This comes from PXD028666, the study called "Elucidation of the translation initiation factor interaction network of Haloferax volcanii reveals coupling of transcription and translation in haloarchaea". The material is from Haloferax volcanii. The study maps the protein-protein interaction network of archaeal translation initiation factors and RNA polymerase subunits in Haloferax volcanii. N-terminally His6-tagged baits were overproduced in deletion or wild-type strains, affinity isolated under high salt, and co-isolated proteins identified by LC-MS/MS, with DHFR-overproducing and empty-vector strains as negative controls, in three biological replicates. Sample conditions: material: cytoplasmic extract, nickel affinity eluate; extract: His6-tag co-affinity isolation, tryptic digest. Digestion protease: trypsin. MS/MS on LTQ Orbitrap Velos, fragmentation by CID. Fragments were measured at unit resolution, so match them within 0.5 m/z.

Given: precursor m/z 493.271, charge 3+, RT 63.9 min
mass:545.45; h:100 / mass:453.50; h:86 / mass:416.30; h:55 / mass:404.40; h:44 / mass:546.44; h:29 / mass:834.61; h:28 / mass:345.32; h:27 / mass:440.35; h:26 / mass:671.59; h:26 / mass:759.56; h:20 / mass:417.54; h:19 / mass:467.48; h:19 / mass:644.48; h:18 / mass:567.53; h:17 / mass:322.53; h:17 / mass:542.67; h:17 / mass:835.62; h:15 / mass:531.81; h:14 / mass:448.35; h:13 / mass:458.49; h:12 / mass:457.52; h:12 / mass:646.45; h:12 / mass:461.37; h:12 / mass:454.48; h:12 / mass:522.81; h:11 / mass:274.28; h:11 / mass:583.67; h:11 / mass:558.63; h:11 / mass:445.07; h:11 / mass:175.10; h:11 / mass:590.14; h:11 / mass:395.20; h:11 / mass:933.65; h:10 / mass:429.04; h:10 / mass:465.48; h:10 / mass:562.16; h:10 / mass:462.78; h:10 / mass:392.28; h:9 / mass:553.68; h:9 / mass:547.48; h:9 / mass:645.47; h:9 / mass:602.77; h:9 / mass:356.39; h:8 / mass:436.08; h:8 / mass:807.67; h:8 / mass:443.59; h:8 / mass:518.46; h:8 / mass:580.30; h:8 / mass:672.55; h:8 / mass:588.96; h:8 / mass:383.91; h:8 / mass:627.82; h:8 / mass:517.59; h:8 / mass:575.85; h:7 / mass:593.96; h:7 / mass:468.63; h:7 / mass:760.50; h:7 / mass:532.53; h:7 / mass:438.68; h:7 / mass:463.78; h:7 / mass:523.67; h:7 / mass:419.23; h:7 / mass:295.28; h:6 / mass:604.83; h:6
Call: AKGVSVEYVEAAVR
P(correct): 0.99
Bonds covered: 9 of 13; Source protein: ATPase (cpaF, A0A6C0UNM1); Species: Haloferax volcanii; Measured neutral mass: 1476.791 Da
Fragment matches:
545.45  y5
416.30  y4
404.40  y7^2
546.44  y5 13C
834.61  b8
345.32  y3
671.59  b7
467.48  b9^2
644.48  y6
567.53  b11^2
835.62  b8 13C
531.81  b10^2
458.49  b9-H2O^2
274.28  y2
558.63  b11-H2O^2
175.10  y1
933.65  b9
562.16  y10^2
645.47  y6 13C
356.39  b4
807.67  y7
518.46  y9^2
672.55  b7 13C
593.96  b12-H2O^2